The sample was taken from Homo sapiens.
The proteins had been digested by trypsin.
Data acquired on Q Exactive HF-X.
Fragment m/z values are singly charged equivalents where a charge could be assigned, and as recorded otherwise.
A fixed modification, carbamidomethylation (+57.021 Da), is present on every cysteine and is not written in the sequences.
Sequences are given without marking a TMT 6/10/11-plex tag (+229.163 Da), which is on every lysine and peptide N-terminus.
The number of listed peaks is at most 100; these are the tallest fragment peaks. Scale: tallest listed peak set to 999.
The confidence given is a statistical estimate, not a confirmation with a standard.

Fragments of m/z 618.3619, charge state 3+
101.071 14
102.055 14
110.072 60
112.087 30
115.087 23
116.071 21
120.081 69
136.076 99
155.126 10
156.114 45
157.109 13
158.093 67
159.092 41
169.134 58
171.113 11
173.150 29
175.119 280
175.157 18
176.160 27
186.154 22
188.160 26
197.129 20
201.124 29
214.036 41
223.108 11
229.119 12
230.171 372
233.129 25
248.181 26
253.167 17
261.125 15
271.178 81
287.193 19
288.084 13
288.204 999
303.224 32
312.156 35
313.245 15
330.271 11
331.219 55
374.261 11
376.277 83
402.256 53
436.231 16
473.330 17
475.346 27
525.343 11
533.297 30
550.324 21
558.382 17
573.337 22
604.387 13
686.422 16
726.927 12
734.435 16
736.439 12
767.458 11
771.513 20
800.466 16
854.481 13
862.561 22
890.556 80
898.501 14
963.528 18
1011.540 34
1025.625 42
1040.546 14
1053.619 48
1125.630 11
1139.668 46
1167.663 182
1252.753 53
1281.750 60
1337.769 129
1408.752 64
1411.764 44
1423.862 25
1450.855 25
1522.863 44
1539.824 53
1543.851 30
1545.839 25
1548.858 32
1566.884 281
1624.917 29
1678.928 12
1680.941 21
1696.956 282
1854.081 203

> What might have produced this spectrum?
TAMKYNLGLDLR - very high, 99%

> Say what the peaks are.
112.087 -> R-NH3 immonium; 136.076 -> Y immonium; 157.109 -> y(1)-H2O; 158.093 -> y(1)-NH3; 171.113 -> int. LG; 175.119 -> y(1); 201.124 -> int. LD-CO; 229.119 -> int. LD; 230.171 -> cleaved tag; 271.178 -> y(2)-NH3; 288.204 -> y(2); 303.224 -> a(1); 331.219 -> b(1); 374.261 -> a(2); 402.256 -> b(2); 533.297 -> b(3); 573.337 -> y(5); 686.422 -> y(6); 800.466 -> y(7); 862.561 -> a(4); 890.556 -> b(4); 963.528 -> y(8); 1025.625 -> a(5); 1053.619 -> b(5); 1139.668 -> a(6); 1167.663 -> b(6); 1337.769 -> b(8); 1450.855 -> b(9); 1522.863 -> y(11); 1548.858 -> b(10)-NH3

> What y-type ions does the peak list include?
y1, y2, y5, y6, y7, y8 and y11.

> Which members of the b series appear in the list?
b1, b2, b3, b4, b5, b6, b8 and b9.